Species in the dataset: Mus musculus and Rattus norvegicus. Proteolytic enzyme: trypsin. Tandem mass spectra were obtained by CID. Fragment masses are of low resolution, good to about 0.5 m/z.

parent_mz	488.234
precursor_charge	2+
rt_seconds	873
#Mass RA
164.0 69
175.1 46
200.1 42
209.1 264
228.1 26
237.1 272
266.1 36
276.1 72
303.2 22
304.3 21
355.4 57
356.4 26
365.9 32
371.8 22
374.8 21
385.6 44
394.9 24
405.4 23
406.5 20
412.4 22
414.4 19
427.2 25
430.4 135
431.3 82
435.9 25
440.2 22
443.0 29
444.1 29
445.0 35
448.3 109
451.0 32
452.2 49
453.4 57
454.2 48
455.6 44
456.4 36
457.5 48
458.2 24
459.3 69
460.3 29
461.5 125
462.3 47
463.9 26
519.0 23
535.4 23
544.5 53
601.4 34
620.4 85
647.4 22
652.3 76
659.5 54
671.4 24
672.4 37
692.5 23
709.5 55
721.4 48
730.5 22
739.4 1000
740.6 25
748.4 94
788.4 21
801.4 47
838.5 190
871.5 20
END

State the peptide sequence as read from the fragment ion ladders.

With a charge of 2+, the precursor at m/z 488.234 amounts to 974.453 Da as a neutral molecule.

Series: y; read from: C-terminus; start: water plus a proton (19.018):
y1 175.1: +156.1 = R
y(n) 652.3: +477.2 = a gap of unknown composition
y(n) 739.4: +87.1 = S
y(n) 838.5: +99.1 = V
Subtract the last y ion from the whole peptide (MH+): 137.0 = H

b ions in order from the N-terminus, measured from a proton (1.007):
b2 237.1: +236.1 = maybe H + V; order not shown
b(n) 601.4: +364.3 = a gap of unknown composition
b(n) 672.4: +71.0 = A
b(n) 801.4: +129.0 = E
MH+ less water exceeds the last b ion by 156.1, corresponding to R

Given the precursor mass, the b ion at 601.4 and the y ion at 652.3 break bonds that are 277.2 apart: maybe N + Y; order not shown

Together the steps give HVS<gap 277.2>AER, with each open stretch written as its mass.

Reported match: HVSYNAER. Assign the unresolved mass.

277.2: YN, 277.106 by calculation
Its calculated mass is 974.457 Da, and the precursor gives 974.453.

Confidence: high
Annotated peaks:
y1: 175.1
a2: 209.1
b2: 237.1
a4: 459.3
b5: 601.4
y5: 652.3
b6: 672.4
y6-18: 721.4
y6: 739.4
y6 13C: 740.6
b7: 801.4
y7: 838.5